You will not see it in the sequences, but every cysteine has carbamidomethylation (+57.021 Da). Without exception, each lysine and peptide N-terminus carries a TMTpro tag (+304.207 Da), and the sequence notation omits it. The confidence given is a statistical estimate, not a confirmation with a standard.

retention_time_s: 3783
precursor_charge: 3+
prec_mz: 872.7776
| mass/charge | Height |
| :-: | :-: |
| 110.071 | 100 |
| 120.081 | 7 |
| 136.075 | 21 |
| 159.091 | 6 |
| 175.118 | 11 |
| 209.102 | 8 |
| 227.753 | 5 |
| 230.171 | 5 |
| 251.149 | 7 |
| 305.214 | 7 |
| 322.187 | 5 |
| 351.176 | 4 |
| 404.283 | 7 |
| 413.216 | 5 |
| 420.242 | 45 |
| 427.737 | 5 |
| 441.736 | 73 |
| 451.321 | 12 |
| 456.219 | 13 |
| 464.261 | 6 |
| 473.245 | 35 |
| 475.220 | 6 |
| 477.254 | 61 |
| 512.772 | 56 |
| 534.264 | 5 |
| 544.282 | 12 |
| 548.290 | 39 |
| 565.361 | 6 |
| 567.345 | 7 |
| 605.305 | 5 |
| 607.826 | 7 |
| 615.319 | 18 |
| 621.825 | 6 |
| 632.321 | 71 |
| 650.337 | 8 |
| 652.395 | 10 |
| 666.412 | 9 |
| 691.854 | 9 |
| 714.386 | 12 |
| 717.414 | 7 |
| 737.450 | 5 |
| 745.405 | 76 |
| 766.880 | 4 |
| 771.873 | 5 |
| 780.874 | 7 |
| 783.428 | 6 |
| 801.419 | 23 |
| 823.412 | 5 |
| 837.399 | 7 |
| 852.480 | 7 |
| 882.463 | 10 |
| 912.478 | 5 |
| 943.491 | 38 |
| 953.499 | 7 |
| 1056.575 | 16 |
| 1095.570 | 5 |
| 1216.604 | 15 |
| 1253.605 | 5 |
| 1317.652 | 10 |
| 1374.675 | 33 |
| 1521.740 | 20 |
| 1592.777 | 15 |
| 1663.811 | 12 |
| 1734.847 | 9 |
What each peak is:
175.118  y1 +R
473.245  y5
544.282  y6 +A
615.319  y7 +A
714.386  y8 +V
801.419  y9 +S
943.491  y11 +AA
1056.575  y12 +L
1216.604  y13 +C
1317.652  y14 +T
1374.675  y15 +G
1521.740  y16 +F
1592.777  y17 +A
1663.811  y18 +A
1734.847  y19 +A
420.242  b1 +D
632.321  b3 +PD
745.405  b4 +I
882.463  b5 +H
441.736  b5++
953.499  b6 +A
477.254  b6++
512.772  b7++ +A
1095.570  b8 +A
548.290  b8++
621.825  b9++ +F
650.337  b10++ +G
780.874  b12++ +TC
456.219  y5-NH3
823.412  y18-H2O++
691.854  b11-H2O++
771.873  b12-H2O++
209.102  internal HA
251.149  internal IH
322.187  internal IHA
351.176  internal HAAA
534.264  internal PDIHA
605.305  internal PDIHAA
110.071  imm H
120.081  imm F
305.214  tag ion
Putative IDs:
- DPDIHAAAFGTCLAASVAAPGSGR - 99%
PTMs: only the fixed ones
Molecular formula: C106[13C]7H179N31[15N]2O36S
Calculated monoisotopic mass: 2615.3087 Da
Share of listed intensity explained: 85%
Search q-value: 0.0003
Protein match: Plexin-B2 (PLXNB2, O15031)
Location: 268-291
Precursor neutral mass: 2615.311 Da

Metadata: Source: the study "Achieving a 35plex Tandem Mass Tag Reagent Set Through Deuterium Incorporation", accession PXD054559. The sample material stems from Homo sapiens. Digestion was done with trypsin. The technique used to fragment the peptides was HCD.